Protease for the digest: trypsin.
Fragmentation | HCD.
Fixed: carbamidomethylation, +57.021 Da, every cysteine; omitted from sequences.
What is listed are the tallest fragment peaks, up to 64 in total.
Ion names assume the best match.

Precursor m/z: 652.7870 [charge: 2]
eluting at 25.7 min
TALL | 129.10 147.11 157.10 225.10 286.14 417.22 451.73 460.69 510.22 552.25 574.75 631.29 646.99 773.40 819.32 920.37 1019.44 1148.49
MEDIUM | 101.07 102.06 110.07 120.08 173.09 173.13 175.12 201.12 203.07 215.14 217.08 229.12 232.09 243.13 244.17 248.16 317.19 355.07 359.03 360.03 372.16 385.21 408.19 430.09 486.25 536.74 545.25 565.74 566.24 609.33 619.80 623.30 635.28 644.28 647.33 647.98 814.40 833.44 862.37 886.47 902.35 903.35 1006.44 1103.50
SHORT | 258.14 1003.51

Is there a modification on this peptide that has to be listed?
Yes, the peptide is modified: carbamylation on the N-terminus.

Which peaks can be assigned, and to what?
129.10 a1, 920.37 y7, 157.10 b1, 286.14 b2, 1019.44 y8, 510.22 y8 2+, 574.75 y9 2+, 819.32 y6, 147.11 y1, 460.69 y7 2+, 1148.49 y9, 565.74 y9-H2O 2+, 566.24 y9-NH3 2+, 201.12 internal VT, 545.25 y4, 385.21 b3, 110.07 imm H, 173.13 internal VT-CO, 408.19 y3, 248.16 y2, 102.06 imm E, 903.35 y7-NH3, 229.12 internal EV, 902.35 y7-H2O, 486.25 b4, 258.14 a2

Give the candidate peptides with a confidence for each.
{"(carb)-IEVTCNHCTK": "99%"}

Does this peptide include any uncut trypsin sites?
It has none.

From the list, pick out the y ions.
y1, y2, y3, y4, y6, y7, y8 and y9.

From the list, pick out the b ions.
b1, b2, b3 and b4.